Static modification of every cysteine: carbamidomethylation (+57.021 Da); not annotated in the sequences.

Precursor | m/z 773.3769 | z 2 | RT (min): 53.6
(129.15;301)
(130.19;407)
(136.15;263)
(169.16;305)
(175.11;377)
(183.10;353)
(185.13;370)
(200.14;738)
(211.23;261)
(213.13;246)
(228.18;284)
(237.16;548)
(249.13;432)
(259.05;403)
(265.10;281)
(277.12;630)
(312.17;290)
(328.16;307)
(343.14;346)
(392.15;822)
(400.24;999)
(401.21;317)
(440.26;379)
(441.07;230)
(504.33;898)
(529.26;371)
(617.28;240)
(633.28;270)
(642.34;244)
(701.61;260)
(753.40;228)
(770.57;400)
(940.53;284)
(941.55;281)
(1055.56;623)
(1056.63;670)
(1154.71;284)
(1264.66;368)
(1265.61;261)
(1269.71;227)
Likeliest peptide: M[Oxidation]EDVDAVQLEGPVK
Probability: 99%
Elemental formula: C65H108N16O25S
Calculated monoisotopic mass: 1544.7392 Da
Share of listed intensity explained: 46%
Backbone bonds with an ion: 9 of 13
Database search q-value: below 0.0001
Taxon: Mycolicibacterium smegmatis
Residues whose order the peaks leave open: M1-E2, A6-V7, P12-K14
Peak annotations: [(129.15, "y(1)-H2O"), (228.18, "y(2)-H2O"), (249.13, "a(2)"), (259.05, "b(2)-H2O"), (277.12, "b(2)"), (343.14, "y(3)"), (392.15, "b(3)"), (400.24, "y(4)"), (401.21, "y(4) iso1"), (529.26, "y(5)"), (642.34, "y(6)"), (753.40, "y(7)-NH3"), (770.57, "y(7)"), (940.53, "y(9)"), (1055.56, "y(10)"), (1154.71, "y(11)"), (1269.71, "y(12)")]

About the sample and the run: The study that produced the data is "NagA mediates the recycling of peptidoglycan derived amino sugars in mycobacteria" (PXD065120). Biological source: Mycolicibacterium smegmatis. Proteins were proteolysed with trypsin. Instrument used: Orbitrap Fusion. Low-resolution MS/MS; allow 0.5 m/z on fragment masses.